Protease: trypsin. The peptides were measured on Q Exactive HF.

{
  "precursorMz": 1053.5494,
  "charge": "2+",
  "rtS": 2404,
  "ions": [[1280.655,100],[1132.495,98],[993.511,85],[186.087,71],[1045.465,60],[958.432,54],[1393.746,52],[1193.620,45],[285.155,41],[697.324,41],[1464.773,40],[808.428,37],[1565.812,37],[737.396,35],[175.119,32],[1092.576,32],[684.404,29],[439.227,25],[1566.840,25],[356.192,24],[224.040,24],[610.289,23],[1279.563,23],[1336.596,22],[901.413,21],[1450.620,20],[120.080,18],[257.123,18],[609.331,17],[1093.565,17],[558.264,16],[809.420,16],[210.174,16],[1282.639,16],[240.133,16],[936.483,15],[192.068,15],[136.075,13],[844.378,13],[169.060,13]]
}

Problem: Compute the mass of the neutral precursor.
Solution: Result 2105.084 Da; calc: (m/z − 1.00728) × 2.

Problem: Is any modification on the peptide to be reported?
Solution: No, there is none to report.

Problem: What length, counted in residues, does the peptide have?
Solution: It contains 22 residues.

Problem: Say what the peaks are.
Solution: 175.119 = y1; 439.227 = y3; 609.331 = y5; 737.396 = y7; 808.428 = y8; 936.483 = y9; 993.511 = y10; 1092.576 = y11; 1193.620 = y12; 1280.655 = y13; 1393.746 = y14; 1464.773 = y15; 1565.812 = y16; 186.087 = b2; 285.155 = b3; 356.192 = b4; 169.060 = b2-NH3; 809.420 = b9-NH3; 257.123 = internal-AGQ; 136.075 = Y immonium

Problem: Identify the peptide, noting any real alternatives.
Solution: GQVAGQTALSTVGQAGAGLTYR - 99%

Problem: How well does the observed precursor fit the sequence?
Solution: Computed m/z 1053.5505, giving -1.1 ppm error.

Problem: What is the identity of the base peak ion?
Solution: Peak m/z 1280.655 -> y13: the last 13 residues (STVGQAGAGLTYR), charge 1+.

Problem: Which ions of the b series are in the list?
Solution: b2, b3 and b4.